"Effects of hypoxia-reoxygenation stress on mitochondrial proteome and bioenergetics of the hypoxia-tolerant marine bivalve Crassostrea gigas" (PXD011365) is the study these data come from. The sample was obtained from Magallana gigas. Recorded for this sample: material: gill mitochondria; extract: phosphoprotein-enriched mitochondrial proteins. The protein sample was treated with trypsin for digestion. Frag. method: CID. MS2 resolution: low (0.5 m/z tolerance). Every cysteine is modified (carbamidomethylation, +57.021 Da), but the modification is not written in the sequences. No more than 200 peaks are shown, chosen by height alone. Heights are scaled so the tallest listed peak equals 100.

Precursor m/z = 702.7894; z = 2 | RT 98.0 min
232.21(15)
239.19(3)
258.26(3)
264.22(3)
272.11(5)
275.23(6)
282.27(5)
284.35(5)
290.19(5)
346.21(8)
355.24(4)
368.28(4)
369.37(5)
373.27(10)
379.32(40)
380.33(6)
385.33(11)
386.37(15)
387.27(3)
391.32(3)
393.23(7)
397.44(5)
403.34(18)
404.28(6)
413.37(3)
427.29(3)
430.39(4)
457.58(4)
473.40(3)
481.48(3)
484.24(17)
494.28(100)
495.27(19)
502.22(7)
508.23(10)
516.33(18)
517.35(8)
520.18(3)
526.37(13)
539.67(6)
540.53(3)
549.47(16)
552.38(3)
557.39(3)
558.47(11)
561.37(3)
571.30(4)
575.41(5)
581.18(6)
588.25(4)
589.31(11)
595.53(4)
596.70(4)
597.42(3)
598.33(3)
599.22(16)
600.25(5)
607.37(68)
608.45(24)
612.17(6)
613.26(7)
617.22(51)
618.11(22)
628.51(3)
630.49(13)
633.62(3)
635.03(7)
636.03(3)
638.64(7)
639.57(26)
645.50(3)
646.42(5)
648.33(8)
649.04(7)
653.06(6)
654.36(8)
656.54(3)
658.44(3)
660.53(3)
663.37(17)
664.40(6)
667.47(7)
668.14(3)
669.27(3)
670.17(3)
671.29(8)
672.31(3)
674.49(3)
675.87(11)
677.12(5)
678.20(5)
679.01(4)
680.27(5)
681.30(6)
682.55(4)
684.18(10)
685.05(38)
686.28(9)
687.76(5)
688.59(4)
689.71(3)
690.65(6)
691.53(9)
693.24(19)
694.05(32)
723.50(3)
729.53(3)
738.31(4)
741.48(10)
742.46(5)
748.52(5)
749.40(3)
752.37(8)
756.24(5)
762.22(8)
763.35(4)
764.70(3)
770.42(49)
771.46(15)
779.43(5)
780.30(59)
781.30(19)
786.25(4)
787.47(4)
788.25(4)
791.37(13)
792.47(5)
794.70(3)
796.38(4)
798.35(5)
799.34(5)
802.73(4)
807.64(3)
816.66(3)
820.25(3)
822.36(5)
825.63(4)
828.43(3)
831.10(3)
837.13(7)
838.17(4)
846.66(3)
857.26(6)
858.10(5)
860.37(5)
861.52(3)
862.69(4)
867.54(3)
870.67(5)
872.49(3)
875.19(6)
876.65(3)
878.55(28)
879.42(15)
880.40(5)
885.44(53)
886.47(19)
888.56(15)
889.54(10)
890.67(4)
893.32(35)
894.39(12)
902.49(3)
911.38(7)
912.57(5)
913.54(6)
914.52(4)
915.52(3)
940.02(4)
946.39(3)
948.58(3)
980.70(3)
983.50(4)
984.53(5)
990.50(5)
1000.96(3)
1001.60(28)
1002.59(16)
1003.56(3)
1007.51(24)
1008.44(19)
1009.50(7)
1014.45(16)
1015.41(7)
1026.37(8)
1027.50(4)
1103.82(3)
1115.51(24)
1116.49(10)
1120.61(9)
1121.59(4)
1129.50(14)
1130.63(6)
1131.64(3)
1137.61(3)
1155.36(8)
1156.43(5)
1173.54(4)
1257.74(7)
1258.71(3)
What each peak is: 232.21 -> y2 +GR | 379.32 -> y3 +F | 494.28 -> y4 +D | 607.37 -> y5 +L | 770.42 -> y6 +Y | 885.44 -> y7 +D | 1014.45 -> y8 +E | 1115.51 -> y9 +T | 558.47 -> y9²⁺ | 290.19 -> b2 +EC | 520.18 -> b4 +TE | 798.35 -> b6 +DY | 911.38 -> b7 +L | 1026.37 -> b8 +D | 1173.54 -> b9 +F | 589.31 -> y5-H2O | 752.37 -> y6-H2O | 272.11 -> b2-H2O | 502.22 -> b4-H2O | 617.22 -> b5-H2O | 780.30 -> b6-H2O | 893.32 -> b7-H2O | 694.05 -> p-H2O²⁺ | 380.33 -> y3 M+1 | 495.27 -> y4 M+1 | 608.45 -> y5 M+1 | 618.11 -> b5-H2O M+1 | 771.46 -> y6 M+1 | 781.30 -> b6-H2O M+1 | 886.47 -> y7 M+1 | 894.39 -> b7-H2O M+1 | 912.57 -> b7 M+1 | 1015.41 -> y8 M+1 | 1027.50 -> b8 M+1 | 1116.49 -> y9 M+1
Candidate: ECTEDYLDFGR (confident, 99%)
Modified residues: only the fixed ones; Error: -1.5 ppm; Explained intensity: 42%; Precursor neutral mass: 1403.564 Da; Order taken from the database: E1-C2, G10-R11